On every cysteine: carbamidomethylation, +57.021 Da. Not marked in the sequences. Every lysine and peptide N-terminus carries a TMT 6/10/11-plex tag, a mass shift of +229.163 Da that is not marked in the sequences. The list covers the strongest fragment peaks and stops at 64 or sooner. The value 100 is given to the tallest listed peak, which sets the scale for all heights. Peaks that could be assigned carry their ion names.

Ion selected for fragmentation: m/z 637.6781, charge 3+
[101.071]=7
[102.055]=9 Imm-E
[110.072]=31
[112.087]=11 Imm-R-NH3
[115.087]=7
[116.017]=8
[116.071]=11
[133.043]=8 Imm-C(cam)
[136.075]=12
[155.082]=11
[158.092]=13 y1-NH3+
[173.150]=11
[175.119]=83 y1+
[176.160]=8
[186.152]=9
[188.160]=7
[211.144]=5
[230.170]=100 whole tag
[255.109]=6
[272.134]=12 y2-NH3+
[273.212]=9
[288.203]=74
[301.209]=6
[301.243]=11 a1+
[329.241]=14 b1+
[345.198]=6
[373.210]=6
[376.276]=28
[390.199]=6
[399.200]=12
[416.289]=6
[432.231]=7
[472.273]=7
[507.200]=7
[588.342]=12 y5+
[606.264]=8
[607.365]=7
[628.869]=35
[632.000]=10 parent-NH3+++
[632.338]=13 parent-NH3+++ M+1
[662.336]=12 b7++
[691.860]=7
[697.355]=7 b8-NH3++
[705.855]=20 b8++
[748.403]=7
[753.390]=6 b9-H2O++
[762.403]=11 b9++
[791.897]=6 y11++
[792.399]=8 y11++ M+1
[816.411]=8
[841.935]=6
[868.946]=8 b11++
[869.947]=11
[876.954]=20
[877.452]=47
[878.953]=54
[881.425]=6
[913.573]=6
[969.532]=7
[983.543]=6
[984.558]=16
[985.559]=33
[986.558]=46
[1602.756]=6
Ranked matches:
- VTKCCSESLVNR [90%]
PTMs: only the fixed ones; Molecular formula: C73[13C]8H141N21[15N]2O25S2; Monoisotopic mass: 1910.0119 Da; Precursor error: +0.3 ppm; Bond coverage: 5 of 11; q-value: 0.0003; Protein: Albumin (ALB, P49822); Position in protein: 497-508; Order taken from the database: T2-E7, V10-N11

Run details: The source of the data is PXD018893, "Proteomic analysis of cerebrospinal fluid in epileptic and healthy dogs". This sample is of Canis lupus familiaris origin. Sample conditions: material: cerebrospinal fluid. Digest: trypsin. Run on Q Exactive Plus.